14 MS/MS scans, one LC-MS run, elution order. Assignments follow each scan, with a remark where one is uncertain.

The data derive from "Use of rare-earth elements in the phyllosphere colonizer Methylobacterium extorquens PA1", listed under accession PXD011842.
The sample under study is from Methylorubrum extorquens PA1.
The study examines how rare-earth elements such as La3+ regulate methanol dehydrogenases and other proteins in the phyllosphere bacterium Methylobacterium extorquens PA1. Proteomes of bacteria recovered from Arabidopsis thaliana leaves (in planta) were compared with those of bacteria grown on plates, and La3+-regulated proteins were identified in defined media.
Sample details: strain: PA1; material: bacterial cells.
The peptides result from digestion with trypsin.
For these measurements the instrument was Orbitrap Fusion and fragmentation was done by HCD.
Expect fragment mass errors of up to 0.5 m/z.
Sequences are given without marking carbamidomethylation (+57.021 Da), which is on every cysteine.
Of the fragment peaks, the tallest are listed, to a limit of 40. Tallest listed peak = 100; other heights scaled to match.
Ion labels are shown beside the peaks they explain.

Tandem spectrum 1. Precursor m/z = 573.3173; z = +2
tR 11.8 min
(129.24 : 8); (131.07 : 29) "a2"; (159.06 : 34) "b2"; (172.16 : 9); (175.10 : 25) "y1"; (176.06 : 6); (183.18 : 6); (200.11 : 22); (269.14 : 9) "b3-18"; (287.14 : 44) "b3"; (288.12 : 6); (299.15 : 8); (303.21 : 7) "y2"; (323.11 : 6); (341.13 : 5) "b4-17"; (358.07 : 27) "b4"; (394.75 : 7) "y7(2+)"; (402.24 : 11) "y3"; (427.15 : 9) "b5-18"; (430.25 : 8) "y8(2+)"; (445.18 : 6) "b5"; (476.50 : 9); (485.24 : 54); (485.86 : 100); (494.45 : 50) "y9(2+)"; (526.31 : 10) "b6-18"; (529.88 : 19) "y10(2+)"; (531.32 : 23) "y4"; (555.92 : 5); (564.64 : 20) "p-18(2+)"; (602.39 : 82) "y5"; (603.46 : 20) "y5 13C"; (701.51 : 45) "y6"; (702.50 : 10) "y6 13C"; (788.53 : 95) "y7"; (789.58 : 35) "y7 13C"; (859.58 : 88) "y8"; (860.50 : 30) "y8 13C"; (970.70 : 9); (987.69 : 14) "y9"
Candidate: SAQASVAEVKR, secure
Error: +0.0 ppm | Cleavages seen: 10 of 10

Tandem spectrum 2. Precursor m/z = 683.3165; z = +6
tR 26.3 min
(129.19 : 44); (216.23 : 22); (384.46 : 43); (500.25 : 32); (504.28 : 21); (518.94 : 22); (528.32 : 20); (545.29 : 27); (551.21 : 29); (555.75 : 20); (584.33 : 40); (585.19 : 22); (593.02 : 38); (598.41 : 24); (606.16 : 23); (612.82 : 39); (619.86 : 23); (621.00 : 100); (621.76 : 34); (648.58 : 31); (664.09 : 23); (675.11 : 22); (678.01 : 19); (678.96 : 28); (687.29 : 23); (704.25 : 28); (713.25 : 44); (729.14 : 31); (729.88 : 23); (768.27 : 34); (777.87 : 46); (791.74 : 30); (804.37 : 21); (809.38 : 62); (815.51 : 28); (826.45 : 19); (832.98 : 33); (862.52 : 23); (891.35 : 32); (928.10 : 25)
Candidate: unknown

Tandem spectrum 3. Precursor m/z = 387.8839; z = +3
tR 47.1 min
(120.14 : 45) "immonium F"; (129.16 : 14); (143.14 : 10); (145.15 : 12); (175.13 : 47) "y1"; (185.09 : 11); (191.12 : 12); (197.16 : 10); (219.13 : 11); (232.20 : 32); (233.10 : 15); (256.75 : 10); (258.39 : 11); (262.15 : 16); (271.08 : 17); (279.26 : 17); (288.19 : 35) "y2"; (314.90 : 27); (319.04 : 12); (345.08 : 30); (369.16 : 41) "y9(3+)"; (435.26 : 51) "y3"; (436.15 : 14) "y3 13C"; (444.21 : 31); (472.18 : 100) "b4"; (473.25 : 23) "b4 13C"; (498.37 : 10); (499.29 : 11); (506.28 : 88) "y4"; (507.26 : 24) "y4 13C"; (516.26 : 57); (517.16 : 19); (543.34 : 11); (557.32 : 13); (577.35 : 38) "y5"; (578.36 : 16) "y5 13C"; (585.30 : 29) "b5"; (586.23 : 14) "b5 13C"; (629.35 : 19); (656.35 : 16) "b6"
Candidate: GREEIAAFLR, secure
Error: -0.3 ppm | Cleavages seen: 7 of 9

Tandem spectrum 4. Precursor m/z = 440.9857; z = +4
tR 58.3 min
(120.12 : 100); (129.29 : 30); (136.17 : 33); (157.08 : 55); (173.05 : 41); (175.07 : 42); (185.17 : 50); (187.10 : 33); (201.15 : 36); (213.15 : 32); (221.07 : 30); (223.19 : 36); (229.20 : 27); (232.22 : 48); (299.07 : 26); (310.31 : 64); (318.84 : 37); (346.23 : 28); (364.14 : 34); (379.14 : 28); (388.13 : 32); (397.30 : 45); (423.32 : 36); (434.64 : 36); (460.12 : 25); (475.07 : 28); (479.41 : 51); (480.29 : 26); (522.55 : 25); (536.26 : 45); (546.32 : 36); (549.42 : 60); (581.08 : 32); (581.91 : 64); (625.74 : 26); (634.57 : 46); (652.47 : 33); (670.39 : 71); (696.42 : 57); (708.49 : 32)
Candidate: none found

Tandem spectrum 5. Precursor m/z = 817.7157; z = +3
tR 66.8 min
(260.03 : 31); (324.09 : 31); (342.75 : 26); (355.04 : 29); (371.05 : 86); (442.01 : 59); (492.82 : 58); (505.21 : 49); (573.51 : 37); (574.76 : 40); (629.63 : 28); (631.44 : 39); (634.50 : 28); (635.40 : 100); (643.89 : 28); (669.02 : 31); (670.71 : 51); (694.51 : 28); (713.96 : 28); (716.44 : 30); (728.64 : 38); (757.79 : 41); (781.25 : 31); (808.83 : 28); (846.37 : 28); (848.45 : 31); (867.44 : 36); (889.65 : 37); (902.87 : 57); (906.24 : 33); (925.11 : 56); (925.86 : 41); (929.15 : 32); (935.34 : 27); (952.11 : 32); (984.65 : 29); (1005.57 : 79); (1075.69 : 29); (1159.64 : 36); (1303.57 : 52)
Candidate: no reliable match

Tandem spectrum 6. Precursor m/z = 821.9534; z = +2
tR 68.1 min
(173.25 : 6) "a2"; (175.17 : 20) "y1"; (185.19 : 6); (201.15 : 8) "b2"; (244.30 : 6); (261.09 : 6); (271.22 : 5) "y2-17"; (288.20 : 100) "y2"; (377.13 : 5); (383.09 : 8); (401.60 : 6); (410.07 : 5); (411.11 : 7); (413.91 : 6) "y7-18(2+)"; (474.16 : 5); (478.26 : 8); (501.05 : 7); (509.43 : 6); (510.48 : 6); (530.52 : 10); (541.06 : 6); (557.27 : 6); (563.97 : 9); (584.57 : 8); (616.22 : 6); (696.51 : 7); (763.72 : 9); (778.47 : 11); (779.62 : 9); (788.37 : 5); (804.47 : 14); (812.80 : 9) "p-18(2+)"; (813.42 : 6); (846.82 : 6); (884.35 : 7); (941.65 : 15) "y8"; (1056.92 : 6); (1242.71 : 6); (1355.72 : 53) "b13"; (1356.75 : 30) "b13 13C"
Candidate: TVTVSITPEQDALLR, favoured

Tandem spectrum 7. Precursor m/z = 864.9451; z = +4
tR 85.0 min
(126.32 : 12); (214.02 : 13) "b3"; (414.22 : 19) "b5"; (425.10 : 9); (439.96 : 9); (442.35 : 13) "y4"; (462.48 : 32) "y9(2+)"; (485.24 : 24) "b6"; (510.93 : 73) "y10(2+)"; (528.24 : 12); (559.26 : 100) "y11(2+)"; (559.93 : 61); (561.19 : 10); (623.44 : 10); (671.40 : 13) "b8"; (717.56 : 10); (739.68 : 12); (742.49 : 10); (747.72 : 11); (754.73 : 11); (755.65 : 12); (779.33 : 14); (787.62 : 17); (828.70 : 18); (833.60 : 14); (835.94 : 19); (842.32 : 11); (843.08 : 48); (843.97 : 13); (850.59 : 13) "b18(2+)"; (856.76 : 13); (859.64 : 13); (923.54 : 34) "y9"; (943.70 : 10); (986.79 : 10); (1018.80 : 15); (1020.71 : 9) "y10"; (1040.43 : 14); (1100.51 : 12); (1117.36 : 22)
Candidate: AAAAEAADPSALPAFLMTATRNPTPPPSPEAPVAR, probable
Error: +0.2 ppm | Cleavages seen: 9 of 34

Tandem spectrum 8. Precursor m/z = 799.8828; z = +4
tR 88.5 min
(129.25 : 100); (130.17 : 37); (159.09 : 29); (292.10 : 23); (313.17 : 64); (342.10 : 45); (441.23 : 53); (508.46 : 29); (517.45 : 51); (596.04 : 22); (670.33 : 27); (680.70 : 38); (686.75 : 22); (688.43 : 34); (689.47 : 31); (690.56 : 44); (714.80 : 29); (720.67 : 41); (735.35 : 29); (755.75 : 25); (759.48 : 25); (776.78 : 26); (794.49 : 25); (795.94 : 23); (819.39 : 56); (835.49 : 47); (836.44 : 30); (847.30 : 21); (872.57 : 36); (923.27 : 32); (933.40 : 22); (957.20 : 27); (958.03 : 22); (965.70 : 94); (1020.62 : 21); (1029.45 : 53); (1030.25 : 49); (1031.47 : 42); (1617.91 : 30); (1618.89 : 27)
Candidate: no confident match

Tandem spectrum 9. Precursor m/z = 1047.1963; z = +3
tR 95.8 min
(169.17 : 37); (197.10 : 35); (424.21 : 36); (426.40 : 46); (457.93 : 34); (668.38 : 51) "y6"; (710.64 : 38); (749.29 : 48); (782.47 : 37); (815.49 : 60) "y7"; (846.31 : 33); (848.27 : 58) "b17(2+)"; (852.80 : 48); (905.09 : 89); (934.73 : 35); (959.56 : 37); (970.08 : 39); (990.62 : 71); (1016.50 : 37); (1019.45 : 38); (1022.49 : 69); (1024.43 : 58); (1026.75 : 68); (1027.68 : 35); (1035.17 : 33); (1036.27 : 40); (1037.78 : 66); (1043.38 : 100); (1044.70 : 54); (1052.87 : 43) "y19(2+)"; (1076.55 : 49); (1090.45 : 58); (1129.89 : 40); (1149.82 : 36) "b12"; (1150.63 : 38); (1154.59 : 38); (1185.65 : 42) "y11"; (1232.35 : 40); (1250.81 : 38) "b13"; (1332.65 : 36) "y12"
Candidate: AAAADRQPALALTDTNNLFGALEFSEYAAK, probable
Error: +1.6 ppm | Cleavages seen: 8 of 29

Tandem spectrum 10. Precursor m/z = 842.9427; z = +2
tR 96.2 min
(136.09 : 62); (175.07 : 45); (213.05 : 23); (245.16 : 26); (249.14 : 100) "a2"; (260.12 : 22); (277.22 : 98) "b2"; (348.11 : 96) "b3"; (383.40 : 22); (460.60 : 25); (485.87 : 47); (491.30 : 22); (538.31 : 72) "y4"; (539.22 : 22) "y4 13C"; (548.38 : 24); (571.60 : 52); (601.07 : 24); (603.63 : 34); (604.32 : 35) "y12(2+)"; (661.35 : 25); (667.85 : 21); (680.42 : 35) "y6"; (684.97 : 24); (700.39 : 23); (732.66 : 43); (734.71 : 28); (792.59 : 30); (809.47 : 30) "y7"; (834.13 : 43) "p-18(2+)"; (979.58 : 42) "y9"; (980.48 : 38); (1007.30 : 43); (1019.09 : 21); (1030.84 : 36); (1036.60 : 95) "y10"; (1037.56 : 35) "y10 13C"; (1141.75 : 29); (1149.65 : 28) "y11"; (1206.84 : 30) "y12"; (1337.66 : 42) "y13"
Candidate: YLAMGLGGIEAAPFFK, secure
Error: +0.8 ppm | Cleavages seen: 9 of 15

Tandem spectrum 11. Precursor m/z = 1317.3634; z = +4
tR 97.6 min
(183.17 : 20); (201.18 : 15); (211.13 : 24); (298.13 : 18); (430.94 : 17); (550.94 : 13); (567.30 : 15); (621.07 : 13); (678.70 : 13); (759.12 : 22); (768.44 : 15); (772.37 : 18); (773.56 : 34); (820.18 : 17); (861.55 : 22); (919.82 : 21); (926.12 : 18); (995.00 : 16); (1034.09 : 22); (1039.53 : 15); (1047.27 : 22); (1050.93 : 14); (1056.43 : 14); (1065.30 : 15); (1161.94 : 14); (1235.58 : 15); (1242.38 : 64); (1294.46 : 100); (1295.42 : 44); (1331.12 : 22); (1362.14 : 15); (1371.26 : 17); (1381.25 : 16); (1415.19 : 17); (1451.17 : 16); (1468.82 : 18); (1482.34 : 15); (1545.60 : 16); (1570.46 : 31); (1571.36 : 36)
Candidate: not identified

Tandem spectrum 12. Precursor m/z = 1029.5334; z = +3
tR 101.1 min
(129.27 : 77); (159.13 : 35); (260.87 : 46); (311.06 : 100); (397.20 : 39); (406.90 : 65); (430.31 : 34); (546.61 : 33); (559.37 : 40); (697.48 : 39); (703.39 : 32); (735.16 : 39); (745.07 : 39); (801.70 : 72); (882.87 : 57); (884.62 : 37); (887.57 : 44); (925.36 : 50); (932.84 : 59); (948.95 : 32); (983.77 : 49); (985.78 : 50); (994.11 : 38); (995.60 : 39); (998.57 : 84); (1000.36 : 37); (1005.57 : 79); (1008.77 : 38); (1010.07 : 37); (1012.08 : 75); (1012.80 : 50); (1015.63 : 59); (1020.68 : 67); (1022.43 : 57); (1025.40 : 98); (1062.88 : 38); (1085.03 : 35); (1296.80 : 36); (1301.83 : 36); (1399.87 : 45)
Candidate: unknown

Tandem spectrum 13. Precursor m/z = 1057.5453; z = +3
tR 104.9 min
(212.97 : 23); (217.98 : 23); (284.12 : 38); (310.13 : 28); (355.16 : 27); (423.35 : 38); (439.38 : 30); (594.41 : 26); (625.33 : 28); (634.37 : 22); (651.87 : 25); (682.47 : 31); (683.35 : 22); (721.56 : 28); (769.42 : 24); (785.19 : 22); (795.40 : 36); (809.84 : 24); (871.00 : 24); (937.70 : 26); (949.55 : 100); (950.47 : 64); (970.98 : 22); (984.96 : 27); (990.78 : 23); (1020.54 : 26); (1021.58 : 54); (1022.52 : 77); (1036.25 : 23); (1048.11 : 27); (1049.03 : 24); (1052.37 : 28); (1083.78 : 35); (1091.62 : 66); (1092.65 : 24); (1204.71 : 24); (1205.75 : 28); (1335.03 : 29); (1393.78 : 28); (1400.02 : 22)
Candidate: none found

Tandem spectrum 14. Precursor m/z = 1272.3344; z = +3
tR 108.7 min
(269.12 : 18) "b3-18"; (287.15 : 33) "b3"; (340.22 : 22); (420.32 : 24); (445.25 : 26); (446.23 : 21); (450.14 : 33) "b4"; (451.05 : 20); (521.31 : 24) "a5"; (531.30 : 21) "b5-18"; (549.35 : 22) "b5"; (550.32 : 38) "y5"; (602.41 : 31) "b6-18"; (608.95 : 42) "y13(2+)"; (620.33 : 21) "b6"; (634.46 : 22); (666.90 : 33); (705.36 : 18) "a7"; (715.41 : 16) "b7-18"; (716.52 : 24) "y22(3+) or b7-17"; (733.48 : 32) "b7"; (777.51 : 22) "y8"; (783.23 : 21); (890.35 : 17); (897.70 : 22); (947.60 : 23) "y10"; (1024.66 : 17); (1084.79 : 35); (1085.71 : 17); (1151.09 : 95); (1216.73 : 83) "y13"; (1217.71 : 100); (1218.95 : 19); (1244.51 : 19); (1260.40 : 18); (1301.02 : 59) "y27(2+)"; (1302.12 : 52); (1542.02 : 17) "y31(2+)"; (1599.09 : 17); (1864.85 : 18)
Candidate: GTQYVAIYYGVGGWPGVGLVFDLADPTAGLGAVGAFKK, probable
Error: +1.1 ppm | Cleavages seen: 10 of 37